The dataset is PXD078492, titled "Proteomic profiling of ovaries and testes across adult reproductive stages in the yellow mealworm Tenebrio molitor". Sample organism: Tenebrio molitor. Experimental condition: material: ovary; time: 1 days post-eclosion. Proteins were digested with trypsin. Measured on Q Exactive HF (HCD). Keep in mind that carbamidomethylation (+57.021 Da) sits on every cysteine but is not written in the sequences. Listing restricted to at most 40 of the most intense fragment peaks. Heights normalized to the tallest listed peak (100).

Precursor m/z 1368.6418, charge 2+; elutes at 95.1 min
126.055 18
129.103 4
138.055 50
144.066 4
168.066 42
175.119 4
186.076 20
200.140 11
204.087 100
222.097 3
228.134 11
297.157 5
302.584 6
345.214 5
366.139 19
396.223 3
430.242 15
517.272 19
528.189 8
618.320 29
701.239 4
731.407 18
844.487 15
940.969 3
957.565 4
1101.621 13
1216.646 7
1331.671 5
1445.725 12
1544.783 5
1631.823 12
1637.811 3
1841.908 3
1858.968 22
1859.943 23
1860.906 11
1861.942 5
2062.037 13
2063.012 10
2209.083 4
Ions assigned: 175.119 (y1); 430.242 (y4); 517.272 (y5); 618.320 (y6); 731.407 (y7); 844.487 (y8); 957.565 (y9); 1101.621 (y11); 1216.646 (y12); 1331.671 (y13); 1445.725 (y14); 1544.783 (y15); 1631.823 (y16); 228.134 (b2); 297.157 (b3-18); 396.223 (b4-18); 200.140 (a2); 138.055 (oxonium HexNAc fragment); 144.066 (oxonium HexNAc fragment); 168.066 (oxonium HexNAc-2H2O); 186.076 (oxonium HexNAc-H2O); 204.087 (oxonium HexNAc); 366.139 (oxonium HexHexNAc); 528.189 (oxonium Hex2HexNAc); 1858.968 (Y0); 2062.037 (Y1)
Possible peptides:
1) NISVNDDGSILITSPTGR with an N-glycan of about 876 Da, composition not settled, taking the precursor as the M+1 isotope peak 0.90
Observed mass: 2735.269 Da